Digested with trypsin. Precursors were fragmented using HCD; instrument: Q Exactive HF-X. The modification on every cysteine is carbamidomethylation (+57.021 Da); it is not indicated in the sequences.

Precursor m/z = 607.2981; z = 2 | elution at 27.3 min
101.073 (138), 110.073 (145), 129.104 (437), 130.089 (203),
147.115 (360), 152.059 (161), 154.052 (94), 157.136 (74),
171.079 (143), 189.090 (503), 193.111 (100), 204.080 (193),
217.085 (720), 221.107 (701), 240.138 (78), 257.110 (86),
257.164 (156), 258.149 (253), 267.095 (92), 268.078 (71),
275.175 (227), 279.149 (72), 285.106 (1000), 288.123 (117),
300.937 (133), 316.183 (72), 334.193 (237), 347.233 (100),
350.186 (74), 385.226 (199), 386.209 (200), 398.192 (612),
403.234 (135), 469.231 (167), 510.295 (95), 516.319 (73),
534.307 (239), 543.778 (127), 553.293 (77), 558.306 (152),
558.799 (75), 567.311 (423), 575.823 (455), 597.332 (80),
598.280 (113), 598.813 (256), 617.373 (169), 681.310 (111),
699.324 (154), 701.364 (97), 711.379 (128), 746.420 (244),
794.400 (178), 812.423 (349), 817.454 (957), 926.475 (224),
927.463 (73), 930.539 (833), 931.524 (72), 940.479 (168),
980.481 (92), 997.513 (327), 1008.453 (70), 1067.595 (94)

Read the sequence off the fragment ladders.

The neutral mass of the precursor (m/z 607.2981, 2+) is 1212.582 Da.

y ladder as read from the C-terminus, with water plus a proton (19.018) as the base:
y1 147.115: +128.097 = K
y3 347.233: +200.118 = tentatively L/I + S, or T + V, order unknown
y4 510.295: +163.062 = Y
y5 597.332: +87.037 = S
y6 711.379: +114.047 = N
y7 812.423: +101.044 = T
y8 926.475: +114.052 = N
y9 997.513: +71.038 = A
From the last y ion to the whole peptide (MH+): 216.08 = tentatively D + T, or E + S, order unknown

b ladder as read from the N-terminus, with a proton (1.007) as the base:
b2 217.085: +216.078 = tentatively D + T, or E + S, order unknown
b3 288.123: +71.038 = A

Partial sequence: [gap 216.078]ANTNSY[gap 200.118]K.

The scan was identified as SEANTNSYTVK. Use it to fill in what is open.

216.078 = SE (calculated 216.075)
200.118 = TV (calculated 200.116)
Total: 1212.562 Da calculated, 1212.582 Da from the precursor.

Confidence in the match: 0.99
Annotated peaks: 217.09 -> b2, 189.09 -> a2, 129.10 -> y1-H2O, 147.12 -> y1, 812.42 -> y7, 997.51 -> y9, 926.48 -> y8, 130.09 -> y1-NH3, 711.38 -> y6, 288.12 -> b3, 347.23 -> y3, 510.30 -> y4, 980.48 -> y9-NH3, 597.33 -> y5